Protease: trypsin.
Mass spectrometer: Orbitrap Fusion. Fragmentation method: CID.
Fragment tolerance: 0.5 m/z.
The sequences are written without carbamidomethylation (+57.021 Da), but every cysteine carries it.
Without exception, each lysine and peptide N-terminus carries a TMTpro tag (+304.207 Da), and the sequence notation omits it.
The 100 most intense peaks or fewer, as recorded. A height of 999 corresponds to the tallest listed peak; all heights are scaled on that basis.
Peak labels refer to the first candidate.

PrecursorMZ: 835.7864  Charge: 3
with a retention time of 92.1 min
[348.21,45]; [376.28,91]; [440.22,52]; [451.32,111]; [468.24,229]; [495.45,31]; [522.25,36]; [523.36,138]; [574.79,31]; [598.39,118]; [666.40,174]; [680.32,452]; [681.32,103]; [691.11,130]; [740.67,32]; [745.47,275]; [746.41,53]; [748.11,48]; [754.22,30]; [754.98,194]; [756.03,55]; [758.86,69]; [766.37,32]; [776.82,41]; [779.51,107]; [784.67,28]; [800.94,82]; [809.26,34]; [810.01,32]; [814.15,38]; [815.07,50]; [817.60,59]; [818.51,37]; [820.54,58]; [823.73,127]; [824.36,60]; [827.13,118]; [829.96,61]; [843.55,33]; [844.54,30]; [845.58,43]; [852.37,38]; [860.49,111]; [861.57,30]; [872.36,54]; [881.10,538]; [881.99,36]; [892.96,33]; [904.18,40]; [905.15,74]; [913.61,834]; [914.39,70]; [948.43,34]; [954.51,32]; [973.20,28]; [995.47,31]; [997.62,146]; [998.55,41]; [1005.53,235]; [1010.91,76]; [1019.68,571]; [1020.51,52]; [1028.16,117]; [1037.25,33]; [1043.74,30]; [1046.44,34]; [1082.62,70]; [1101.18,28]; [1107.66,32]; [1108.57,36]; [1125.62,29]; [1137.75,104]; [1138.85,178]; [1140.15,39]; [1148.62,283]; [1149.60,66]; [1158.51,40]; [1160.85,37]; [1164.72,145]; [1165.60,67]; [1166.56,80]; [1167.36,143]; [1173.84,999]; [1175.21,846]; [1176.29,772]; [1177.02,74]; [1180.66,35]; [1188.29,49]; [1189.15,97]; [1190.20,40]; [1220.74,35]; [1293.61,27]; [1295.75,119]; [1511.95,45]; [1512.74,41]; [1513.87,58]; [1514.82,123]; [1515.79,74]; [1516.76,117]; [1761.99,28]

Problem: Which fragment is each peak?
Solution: 451.32 y1 +K, 598.39 y2 +F, 745.47 y3 +F, 860.49 y4 +D, 997.62 y5 +H, 1125.62 y6 +Q, 376.28 y6(3+), 779.51 y7(2+) +K, 913.61 y9(2+) +HM, 1019.68 y11(2+) +PD, 468.24 b1 +Y, 680.32 b3 +PD, 948.43 b5 +HM, 691.11 b6(2+) +K, 754.98 b7(2+) +Q, 823.73 b8(2+) +H, 881.10 b9(2+) +D, 954.51 b10(2+) +F, 1028.16 b11(2+) +F, 1108.57 y6-17, 440.22 a1, 681.32 b3 13C, 746.41 y3 13C, 861.57 y4 13C, 998.55 y5 13C

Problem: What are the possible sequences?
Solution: YPDHMKQHDFFK (prob. 99%)